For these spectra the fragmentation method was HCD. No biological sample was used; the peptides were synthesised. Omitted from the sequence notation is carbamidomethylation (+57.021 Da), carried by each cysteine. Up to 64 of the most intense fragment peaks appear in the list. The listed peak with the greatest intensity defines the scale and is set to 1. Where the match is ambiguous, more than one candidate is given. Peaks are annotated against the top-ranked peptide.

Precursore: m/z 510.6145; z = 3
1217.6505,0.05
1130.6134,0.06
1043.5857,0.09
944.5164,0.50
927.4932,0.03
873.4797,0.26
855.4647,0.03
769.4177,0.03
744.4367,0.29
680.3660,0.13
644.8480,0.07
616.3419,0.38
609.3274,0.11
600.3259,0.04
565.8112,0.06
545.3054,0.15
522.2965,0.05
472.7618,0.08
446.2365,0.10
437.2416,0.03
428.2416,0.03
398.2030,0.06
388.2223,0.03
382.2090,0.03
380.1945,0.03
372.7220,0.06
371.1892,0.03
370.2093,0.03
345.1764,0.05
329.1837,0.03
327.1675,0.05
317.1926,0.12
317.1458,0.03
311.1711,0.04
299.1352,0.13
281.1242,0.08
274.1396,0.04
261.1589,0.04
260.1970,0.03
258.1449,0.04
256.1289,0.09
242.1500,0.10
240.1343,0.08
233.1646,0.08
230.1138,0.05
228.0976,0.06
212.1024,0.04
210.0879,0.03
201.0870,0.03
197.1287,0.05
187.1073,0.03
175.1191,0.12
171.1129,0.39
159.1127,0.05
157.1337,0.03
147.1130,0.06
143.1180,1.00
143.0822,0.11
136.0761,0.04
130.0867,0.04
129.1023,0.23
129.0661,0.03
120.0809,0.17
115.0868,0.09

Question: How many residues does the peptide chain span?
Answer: A total of 16 residues.

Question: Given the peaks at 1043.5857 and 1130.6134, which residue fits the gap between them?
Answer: Spacing 87.0277 -> serine (S), residue mass 87.0320.

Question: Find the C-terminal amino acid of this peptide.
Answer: The residue is arginine (R).

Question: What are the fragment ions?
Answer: 175.1191: y1 +R, 317.1926: y3 +AA, 446.2365: y4 +E, 545.3054: y5 +V, 616.3419: y6 +A, 744.4367: y7 +K, 372.7220: y7^2, 873.4797: y8 +E, 437.2416: y8^2, 944.5164: y9 +A, 472.7618: y9^2, 1043.5857: y10 +V, 522.2965: y10^2, 1130.6134: y11 +S, 565.8112: y11^2, 1217.6505: y12 +S, 609.3274: y12^2, 644.8480: y13^2 +A, 680.3660: y14^2 +A, 171.1129: b2 +AV, 242.1500: b3 +A, 855.4647: y8-H2O, 428.2416: y8-H2O^2, 927.4932: y9-NH3, 600.3259: y12-H2O^2, 382.2090: b5-H2O, 143.1180: a2, 115.0868: internal-AA-CO, 143.0822: internal-AA, 159.1127: internal-SV-CO, 187.1073: internal-SV, 201.0870: internal-AE, 212.1024: internal-AAS-H2O, 230.1138: internal-AAS, 240.1343: internal-EK-H2O, 256.1289: internal-SSV-H2O, 258.1449: internal-EK, 274.1396: internal-SSV, 311.1711: internal-AEK-H2O, 317.1458: internal-AASS, 329.1837: internal-AEK, 345.1764: internal-ASSV

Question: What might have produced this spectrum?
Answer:
1) AVAASSVAEKAVEAAR (0.99)

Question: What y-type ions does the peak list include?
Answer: y1, y3, y4, y5, y6, y7, y8, y9, y10, y11, y12, y13 and y14.

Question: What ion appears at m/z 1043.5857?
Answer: At m/z 1043.5857: y10, corresponding to the last 10 residues (VAEKAVEAAR), charge 1+.

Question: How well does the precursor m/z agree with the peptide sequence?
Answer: The deviation from the calculated m/z of 510.6142 is +0.5 ppm.